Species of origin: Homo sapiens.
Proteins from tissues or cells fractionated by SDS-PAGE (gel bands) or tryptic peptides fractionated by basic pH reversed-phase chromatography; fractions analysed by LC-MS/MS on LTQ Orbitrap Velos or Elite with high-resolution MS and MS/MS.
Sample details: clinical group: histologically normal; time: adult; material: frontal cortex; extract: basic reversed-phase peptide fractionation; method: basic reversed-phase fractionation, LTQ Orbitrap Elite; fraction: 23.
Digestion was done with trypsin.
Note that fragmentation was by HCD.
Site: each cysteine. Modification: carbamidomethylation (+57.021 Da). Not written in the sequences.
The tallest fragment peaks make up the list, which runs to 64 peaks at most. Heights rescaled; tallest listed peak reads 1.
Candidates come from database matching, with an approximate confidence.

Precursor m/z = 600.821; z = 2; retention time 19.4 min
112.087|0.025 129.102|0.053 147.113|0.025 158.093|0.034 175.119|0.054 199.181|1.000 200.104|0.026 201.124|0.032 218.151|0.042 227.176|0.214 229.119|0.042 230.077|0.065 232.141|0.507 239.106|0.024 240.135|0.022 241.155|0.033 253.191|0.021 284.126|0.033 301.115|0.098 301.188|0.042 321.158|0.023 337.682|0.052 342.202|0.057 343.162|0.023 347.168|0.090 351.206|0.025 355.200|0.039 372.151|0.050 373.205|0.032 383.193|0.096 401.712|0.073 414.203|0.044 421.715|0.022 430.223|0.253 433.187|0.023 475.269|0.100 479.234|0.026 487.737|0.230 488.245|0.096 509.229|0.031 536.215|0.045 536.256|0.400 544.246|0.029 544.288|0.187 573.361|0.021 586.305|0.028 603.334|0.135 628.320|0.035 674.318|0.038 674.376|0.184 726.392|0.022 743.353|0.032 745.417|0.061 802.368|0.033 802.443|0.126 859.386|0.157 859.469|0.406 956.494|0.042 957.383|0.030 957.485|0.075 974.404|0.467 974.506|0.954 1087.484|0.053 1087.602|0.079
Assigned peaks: imm R-NH3 = 112.087 | y1-NH3+ = 158.093 | y1+ = 175.119 | a2+ = 199.181 | int GAA = 200.104 | b2+ = 227.176 | int DGG = 230.077 | y2+ = 232.141 | int DGGA = 301.115 | y6++ = 337.682 | b3+ = 342.202 | int IDGG = 343.162 | y3+ = 347.168 | y7++ = 373.205 | y8++ = 401.712 | y9-NH3++ = 421.715 | y9++ = 430.223 | y4+ = 475.269 | y10++ = 487.737
Ranked matches:
1. IIDGGAAQKDGR [very strong]
Modified residues: none
Formula: C49H85N17O18
Monoisotopic mass: 1199.6258 Da
Protein: Disks large homolog 2 (DLG2, Q15700)
Protein positions: 227-238
Precursor neutral mass: 1199.627 Da
Stretches of unproven order: A7-Q8